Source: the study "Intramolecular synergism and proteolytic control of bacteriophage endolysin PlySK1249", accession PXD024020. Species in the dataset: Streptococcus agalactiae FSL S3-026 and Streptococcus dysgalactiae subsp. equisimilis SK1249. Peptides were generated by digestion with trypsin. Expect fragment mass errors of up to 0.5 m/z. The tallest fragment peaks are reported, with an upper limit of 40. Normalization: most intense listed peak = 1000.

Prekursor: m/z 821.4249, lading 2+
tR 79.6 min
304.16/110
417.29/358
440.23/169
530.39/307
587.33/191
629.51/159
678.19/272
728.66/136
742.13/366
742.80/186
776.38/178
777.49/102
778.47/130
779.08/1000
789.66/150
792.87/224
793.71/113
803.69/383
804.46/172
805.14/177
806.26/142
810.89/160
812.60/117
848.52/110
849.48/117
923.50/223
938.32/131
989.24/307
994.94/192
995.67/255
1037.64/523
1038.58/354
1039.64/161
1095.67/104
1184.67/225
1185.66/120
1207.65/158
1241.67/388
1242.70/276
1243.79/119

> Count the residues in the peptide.
14 amino acid residues.

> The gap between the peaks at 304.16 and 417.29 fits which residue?
Observed difference: 113.13. Matching residue: leucine or isoleucine (L/I). Residue mass: 113.08.

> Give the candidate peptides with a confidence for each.
1. EGTLGFNFM[Oxidation]VLLER - almost certain

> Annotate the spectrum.
y2+ = 304.16, y3+ = 417.29, b5-H2O+ = 440.23, y4+ = 530.39, b6-H2O+ = 587.33, y5+ = 629.51, y11++ = 678.19, y12++ = 728.66, y6+ = 776.38, y6+ isotope = 777.49, precursor-H2O++ = 812.60, b8-H2O+ = 848.52, b8-NH3+ = 849.48, y7+ = 923.50, y8+ = 1037.64, y8+ isotope = 1038.58, y9+ = 1184.67, y9+ isotope = 1185.66, b11-H2O+ = 1207.65, y10+ = 1241.67, y10+ isotope = 1242.70

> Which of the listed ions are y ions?
y2, y3, y4, y5, y6, y7, y8, y9, y10, y11 and y12.